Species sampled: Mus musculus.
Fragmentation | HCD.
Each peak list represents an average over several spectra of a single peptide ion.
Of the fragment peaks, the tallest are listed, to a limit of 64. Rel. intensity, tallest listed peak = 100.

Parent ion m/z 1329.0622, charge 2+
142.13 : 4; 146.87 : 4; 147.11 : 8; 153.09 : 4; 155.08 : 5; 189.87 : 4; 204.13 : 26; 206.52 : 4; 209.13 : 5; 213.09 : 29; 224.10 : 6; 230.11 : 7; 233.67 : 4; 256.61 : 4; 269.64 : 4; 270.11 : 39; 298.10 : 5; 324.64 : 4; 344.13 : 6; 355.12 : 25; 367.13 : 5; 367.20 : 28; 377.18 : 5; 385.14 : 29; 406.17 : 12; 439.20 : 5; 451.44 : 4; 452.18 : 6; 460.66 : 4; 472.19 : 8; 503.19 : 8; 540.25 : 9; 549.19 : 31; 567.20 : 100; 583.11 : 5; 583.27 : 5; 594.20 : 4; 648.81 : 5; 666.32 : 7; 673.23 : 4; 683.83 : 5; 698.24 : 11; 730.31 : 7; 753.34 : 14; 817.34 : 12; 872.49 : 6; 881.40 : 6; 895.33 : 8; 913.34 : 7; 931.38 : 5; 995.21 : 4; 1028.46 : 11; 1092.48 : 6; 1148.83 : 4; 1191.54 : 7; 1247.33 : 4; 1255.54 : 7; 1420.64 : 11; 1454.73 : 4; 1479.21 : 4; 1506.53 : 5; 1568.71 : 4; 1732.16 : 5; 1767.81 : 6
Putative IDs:
1) Q(-17.03)ADGPDMQSLFTQYFQSM(+15.99)TDYGK (99%)
PTMs: cyclisation to pyroglutamate on Q1 and oxidation on M18
Calculated mass: 2656.1098 Da
Intensity explained: 77%
Cleavages seen: 14 of 22
Order not shown by the fragments: Q1-D3, Q8-S9, L10-Q13, F15-Q16, T19-D20
Peak labels: 567.20 [b6]; 270.11 [a3]; 549.19 [b6-H2O]; 213.09 [internal-PD]; 385.14 [internal-DGPD]; 367.20 [y3]; 204.13 [y2]; 355.12 [b4]; 753.34 [y7-CH4SO]; 817.34 [y7]; 698.24 [b7]; 1028.46 [y9-CH4SO]; 1420.64 [y12-CH4SO]; 540.25 [internal-FTQY]; 472.19 [internal-PDMQ]; 895.33 [b9-H2O]; 147.11 [y1]; 666.32 [y6-CH4SO]; 230.11 [internal-TQ]; 1255.54 [y10]; 1191.54 [y10-CH4SO]; 730.31 [y6]; 913.34 [b9]; 452.18 [b5]; 881.40 [y8-CH4SO]; 344.13 [internal-PDM]; 1767.81 [y15-CH4SO]; 1092.48 [y9]; 439.20 [internal-QYF]; 155.08 [a2]; 298.10 [b3]; 583.27 [y5]; 377.18 [internal-FTQ]